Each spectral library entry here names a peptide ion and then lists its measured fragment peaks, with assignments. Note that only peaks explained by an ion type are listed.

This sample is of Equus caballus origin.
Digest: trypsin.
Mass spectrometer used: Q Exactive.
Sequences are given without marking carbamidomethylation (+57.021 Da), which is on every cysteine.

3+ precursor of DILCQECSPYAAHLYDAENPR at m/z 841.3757
1516.719/13 [y13]  1256.600/12 [y11]  1185.564/19 [y10]  1114.530/23 [y9]  977.470/27 [y8]  864.387/32 [y7]
758.856/3 [y13++]  701.324/12 [y6]  586.295/37 [y5]  540.257/5 [int PYAAH]  418.139/14 [int CQE]  403.197/5 [int PYAA]
386.214/12 [y3]  369.189/5 [y3-NH3]  342.203/13 [b3]  332.160/8 [int PYA]  289.097/19 [int CQ]  280.141/3 [int AAH]
274.122/9 [int LC]  272.172/16 [y2]  261.124/5 [int PY]  258.109/7 [int QE]  255.145/7 [y2-NH3]  251.151/4 [int HL]
246.127/5 [int LC-CO]  233.128/8 [int PY-CO]  229.119/58 [b2]  209.104/3 [int AH]  201.124/100 [a2]  175.119/8 [y1]
136.076/16 [immonium Y]  133.043/21 [immonium C(cam)]
Certainty: confident

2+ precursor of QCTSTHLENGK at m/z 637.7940
986.489/28 [y9]  940.380/17 [b8-NH3]  885.441/24 [y8]  798.407/22 [y7]  697.363/33 [y6]  697.271/33 [b6-H2O]
560.303/43 [y5]  543.276/17 [y5-NH3]  447.220/52 [y4]  429.210/35 [y4-H2O]  427.192/9 [int TSTH]  373.117/20 [b3-NH3]
352.198/13 [int THL]  326.145/15 [int STH]  318.177/82 [y3]  301.151/42 [y3-NH3]  289.097/30 [b2]  272.070/62 [b2-NH3]
271.086/24 [b2-H2O]  251.150/41 [int HL]  239.114/14 [int TH]  223.155/9 [int HL-CO]  204.134/100 [y2]  186.124/25 [y2-H2O]
147.113/46 [y1]  133.043/14 [immonium C(cam)]  130.087/50 [y1-NH3]
Certainty: confident